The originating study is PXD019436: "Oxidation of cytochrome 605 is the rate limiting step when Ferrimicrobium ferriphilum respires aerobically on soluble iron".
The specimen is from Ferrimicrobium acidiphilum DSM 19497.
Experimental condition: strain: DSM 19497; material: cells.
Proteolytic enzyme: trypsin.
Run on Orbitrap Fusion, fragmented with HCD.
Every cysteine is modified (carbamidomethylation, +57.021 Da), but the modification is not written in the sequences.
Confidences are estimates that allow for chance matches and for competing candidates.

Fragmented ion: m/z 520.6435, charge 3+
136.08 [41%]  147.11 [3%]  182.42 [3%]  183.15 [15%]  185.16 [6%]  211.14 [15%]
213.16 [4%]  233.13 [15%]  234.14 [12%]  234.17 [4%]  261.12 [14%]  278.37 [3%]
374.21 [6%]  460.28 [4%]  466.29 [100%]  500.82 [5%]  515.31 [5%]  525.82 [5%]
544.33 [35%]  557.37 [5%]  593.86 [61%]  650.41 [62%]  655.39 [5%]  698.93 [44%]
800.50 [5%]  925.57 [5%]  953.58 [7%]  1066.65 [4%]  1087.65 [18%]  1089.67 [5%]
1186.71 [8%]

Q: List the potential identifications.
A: YPLVSSLSRPIISK [almost certain]

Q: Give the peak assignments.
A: y13+++ = 466.29 | y12++ = 650.41 | y11++ = 593.86 | y13++ = 698.93 | Y immonium = 136.08 | y10++ = 544.33 | y10 = 1087.65 | PL internal = 211.14 | PL-CO internal = 183.15 | a2 = 233.13 | b2 = 261.12 | y2 = 234.14 | y11 = 1186.71 | b3 = 374.21 | LV-CO internal = 185.16 | y7 = 800.50 | y5 = 557.37 | LV internal = 213.16 | y1 = 147.11